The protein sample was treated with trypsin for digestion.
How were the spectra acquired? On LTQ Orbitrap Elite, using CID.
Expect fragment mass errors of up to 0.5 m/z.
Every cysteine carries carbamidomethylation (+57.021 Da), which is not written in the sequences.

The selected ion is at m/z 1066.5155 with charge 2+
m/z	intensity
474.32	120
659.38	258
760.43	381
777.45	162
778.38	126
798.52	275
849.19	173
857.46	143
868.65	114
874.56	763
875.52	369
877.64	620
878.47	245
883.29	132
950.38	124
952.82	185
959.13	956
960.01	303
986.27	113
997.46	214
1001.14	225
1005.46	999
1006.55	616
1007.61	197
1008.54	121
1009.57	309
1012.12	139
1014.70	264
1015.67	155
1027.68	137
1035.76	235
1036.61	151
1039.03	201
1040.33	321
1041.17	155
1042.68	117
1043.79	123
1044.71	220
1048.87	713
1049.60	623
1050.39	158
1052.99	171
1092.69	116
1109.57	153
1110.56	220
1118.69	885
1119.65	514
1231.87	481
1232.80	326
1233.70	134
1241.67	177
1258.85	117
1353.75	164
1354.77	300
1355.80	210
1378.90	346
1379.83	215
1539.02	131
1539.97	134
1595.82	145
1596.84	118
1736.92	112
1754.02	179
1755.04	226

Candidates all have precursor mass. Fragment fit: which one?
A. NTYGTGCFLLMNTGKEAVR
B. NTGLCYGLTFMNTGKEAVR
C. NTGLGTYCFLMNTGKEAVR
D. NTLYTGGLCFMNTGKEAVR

A, sequence NTYGTGCFLLMNTGKEAVR.

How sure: firm, 99%
Fragment annotation:
y4	474.32
y6	659.38
y7	760.43
y14²⁺	798.52
y15²⁺	849.19
y8-NH3	857.46
y8	874.56
y8 13C	875.52
y16²⁺	877.64
b8-H2O	883.29
y17²⁺	959.13
b9-NH3	997.46
y9	1005.46
y9 13C	1006.55
y18²⁺	1009.57
b9	1014.70
b9 13C	1015.67
b10-H2O	1109.57
b10-NH3	1110.56
y10	1118.69
y10 13C	1119.65
y11	1231.87
y11 13C	1232.80
b11-NH3	1241.67
b11	1258.85
b12-H2O	1354.77
b12-H2O 13C	1355.80
y12	1378.90
y12 13C	1379.83
y13	1539.02
y13 13C	1539.97
y14	1595.82
y14 13C	1596.84
y16-NH3	1736.92
y16	1754.02
y16 13C	1755.04